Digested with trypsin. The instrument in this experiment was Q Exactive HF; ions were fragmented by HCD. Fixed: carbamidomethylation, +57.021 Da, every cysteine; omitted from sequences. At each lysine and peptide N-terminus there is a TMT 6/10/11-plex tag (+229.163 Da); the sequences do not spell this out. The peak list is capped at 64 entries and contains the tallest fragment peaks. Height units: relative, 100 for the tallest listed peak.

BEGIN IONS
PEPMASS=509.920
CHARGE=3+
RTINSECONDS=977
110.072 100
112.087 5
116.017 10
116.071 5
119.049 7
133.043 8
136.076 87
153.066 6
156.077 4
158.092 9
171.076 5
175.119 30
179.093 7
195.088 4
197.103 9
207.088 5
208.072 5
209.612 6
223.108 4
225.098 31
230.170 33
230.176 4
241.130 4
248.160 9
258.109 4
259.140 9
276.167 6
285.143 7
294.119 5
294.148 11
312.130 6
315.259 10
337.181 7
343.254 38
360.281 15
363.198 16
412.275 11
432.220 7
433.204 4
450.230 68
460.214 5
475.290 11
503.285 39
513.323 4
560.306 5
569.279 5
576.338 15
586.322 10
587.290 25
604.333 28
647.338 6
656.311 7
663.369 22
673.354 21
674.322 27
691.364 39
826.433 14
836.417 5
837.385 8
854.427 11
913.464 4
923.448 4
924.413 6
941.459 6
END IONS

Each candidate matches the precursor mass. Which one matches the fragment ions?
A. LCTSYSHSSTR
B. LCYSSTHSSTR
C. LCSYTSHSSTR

Answer: A (LCTSYSHSSTR).

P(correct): 0.99
Annotation:
- y1, 175.119
- y2, 276.167
- y3, 363.198
- y4, 450.230
- y5, 587.290
- y5^2, 294.148
- y6, 674.322
- y7, 837.385
- y8, 924.413
- b1, 343.254
- b2, 503.285
- b3, 604.333
- b4, 691.364
- b5, 854.427
- b6, 941.459
- y1-NH3, 158.092
- y2-NH3, 259.140
- y4-H2O, 432.220
- y4-NH3, 433.204
- y5-H2O, 569.279
- y5-H2O^2, 285.143
- y6-H2O, 656.311
- b3-H2O, 586.322
- b4-H2O, 673.354
- b5-H2O, 836.417
- b6-H2O, 923.448
- a1, 315.259
- a2, 475.290
- a3, 576.338
- a4, 663.369
- a5, 826.433
- a6, 913.464
- int SH-CO, 197.103
- int SH-H2O, 207.088
- int SH, 225.098
- int SHS-H2O, 294.119
- int SHS, 312.130
- imm H, 110.072
- imm R-NH3, 112.087
- imm C(cam), 133.043
- imm Y, 136.076
- tag ion, 230.170